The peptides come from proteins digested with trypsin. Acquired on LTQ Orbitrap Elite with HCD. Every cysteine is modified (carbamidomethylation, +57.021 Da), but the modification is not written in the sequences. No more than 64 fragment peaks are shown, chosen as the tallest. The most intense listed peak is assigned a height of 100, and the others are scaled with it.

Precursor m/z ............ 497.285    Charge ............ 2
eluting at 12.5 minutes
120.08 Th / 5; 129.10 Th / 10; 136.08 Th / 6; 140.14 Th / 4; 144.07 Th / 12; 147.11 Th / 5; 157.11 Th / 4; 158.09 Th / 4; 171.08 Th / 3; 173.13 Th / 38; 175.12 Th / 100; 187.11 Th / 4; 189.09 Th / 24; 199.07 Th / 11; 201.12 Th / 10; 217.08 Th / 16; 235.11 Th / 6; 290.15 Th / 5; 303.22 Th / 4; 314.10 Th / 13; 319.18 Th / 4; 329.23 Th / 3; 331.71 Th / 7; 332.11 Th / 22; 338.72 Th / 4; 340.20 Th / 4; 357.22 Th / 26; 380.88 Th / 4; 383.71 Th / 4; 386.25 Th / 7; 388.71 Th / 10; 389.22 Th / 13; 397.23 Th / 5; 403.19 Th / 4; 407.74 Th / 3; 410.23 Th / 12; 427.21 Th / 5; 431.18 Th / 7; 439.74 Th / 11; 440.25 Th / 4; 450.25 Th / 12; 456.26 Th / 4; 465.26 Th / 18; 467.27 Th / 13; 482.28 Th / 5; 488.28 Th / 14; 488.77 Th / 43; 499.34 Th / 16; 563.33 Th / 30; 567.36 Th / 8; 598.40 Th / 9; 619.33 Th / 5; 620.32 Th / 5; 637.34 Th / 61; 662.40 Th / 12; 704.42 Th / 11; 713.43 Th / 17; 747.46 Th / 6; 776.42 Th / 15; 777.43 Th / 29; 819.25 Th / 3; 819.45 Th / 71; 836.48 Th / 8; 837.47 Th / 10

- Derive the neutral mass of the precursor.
  992.555 Da, where the mass equals 2 times (m/z − 1.00728).

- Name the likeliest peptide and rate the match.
  SIRPLHDR, firm, 99%

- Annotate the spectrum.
  175.12,y1
819.45,b7
637.34,y5
488.77,precursor-NH3++
173.13,a2
357.22,b3
776.42,y6-NH3
488.28,precursor-H2O++
410.23,b7++
704.42,b6
388.71,y6-NH3++
201.12,b2
567.36,b5
397.23,y6++
427.21,y3
290.15,y2
619.33,y5-H2O
620.32,y5-NH3
319.18,y5++
340.20,b3-NH3
157.11,y1-H2O
158.09,y1-NH3
329.23,a3

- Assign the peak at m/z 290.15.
  m/z 290.15, ion y2, the last 2 residues (DR), charge 1+.

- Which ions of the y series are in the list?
  y1, y2, y3, y5 and y6.